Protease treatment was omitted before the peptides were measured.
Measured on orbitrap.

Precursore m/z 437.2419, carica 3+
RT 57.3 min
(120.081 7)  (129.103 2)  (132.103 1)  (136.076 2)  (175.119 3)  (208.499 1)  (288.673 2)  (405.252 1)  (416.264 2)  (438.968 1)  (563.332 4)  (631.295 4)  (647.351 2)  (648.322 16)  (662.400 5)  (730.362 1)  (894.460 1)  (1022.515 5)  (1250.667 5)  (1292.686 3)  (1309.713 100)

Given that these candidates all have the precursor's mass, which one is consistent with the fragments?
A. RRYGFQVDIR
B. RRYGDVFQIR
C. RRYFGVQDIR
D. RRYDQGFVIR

Answer: B

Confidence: 99%
Annotated peaks:
* 120.081 = F immonium
* 136.076 = Y immonium
* 175.119 = y1
* 416.264 = y3
* 563.332 = y4
* 631.295 = b5-NH3
* 648.322 = b5
* 662.400 = y5
* 730.362 = b6-NH3
* 894.460 = b7
* 1022.515 = b8
* 1309.713 = precursor